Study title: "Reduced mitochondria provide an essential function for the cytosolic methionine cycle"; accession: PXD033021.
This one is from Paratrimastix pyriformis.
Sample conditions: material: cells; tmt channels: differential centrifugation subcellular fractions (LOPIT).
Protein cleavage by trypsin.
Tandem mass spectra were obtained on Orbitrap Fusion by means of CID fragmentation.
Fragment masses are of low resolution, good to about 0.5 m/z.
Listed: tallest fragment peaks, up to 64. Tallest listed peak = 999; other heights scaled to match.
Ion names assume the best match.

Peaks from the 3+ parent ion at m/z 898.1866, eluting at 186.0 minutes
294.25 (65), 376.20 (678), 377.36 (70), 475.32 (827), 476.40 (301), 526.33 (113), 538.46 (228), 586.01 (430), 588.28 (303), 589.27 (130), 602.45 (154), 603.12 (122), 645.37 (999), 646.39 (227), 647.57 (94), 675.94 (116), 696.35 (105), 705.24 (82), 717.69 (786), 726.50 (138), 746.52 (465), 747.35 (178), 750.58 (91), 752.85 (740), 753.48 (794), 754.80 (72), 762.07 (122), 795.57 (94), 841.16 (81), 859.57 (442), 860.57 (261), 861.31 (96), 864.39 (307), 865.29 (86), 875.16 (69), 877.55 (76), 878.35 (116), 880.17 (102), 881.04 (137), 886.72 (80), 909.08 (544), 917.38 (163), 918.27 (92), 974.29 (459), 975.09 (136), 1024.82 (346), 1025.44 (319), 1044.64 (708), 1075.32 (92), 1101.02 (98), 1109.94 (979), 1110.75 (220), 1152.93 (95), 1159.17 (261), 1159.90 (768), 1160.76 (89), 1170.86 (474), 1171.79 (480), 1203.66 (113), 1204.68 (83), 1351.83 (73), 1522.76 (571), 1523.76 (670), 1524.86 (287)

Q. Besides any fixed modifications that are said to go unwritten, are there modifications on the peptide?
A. Yes, it is modified: a TMT 6/10/11-plex tag on the N-terminus and a TMT 6/10/11-plex tag on K20.

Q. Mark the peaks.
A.
645.37 → y4
1109.94 → b18 2+
475.32 → y2
752.85 → b11-H2O 2+
376.20 → y1
1523.76 → b11 13C
1522.76 → b11
1170.86 → y9
746.52 → y5
974.29 → b15 2+
859.57 → y6
586.01 → y9 2+
1024.82 → b16 2+
864.39 → b5
588.28 → y3
476.40 → y2 13C
1159.17 → b19 2+
860.57 → y6 13C
646.39 → y4 13C
747.35 → y5 13C
917.38 → b14 2+
602.45 → b8 2+
726.50 → b10 2+
589.27 → y3 13C
762.07 → b11 2+
675.94 → b9 2+
1203.66 → b8
861.31 → b13 2+
865.29 → b5 13C
1204.68 → b8 13C
377.36 → y1 13C

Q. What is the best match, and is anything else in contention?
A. [+229.1629]-MEIFNPIEFTAPTILTGIVK[+229.1629] (0.99)

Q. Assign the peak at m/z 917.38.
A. Peak m/z 917.38 -> b14 2+: the first 14 residues (MEIFNPIEFTAPTI), charge 2+.

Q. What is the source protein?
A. Vps51 (PAPYR_5388, A0ABQ8UI03), residues 969 to 988.